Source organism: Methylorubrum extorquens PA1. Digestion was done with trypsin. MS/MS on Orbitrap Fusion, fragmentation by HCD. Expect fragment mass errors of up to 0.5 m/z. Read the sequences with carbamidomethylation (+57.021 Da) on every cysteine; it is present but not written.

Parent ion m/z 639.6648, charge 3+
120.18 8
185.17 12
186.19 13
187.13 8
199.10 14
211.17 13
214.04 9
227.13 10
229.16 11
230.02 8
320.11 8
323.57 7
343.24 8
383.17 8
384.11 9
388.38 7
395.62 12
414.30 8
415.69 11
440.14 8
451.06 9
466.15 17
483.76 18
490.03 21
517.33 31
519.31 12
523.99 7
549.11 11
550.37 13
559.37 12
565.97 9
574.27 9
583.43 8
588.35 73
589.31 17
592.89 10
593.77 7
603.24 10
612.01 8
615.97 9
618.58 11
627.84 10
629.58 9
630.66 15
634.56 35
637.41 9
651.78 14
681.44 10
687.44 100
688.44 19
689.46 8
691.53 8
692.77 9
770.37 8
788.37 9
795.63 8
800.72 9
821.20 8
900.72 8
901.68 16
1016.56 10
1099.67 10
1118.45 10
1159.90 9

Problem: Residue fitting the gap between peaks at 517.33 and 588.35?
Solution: Measured gap 71.02 versus residue mass 71.04: a match to alanine (A).

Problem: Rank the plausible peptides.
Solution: {"MPIYEPGLDTLVAENVR": "99%"}

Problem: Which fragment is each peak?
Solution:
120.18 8 none
185.17 12 none
186.19 13 none
187.13 8 none
199.10 14 none
211.17 13 b2-H2O
214.04 9 none
227.13 10 none
229.16 11 b2
230.02 8 none
320.11 8 none
323.57 7 none
343.24 8 none
383.17 8 none
384.11 9 none
388.38 7 y3
395.62 12 none
414.30 8 none
415.69 11 none
440.14 8 none
451.06 9 none
466.15 17 none
483.76 18 none
490.03 21 none
517.33 31 y4
519.31 12 none
523.99 7 none
549.11 11 none
550.37 13 b10-H2O++
559.37 12 b10++
565.97 9 none
574.27 9 none
583.43 8 none
588.35 73 y5
589.31 17 y5 iso1
592.89 10 none
593.77 7 none
603.24 10 none
612.01 8 none
615.97 9 b11++
618.58 11 none
627.84 10 none
629.58 9 none
630.66 15 none
634.56 35 none
637.41 9 none
651.78 14 none
681.44 10 none
687.44 100 y6
688.44 19 y6 iso1
689.46 8 none
691.53 8 none
692.77 9 none
770.37 8 b7-H2O
788.37 9 b7 or y14++
795.63 8 none
800.72 9 none
821.20 8 none
900.72 8 none
901.68 16 y8 or b8
1016.56 10 y9 or b9
1099.67 10 none
1118.45 10 none
1159.90 9 none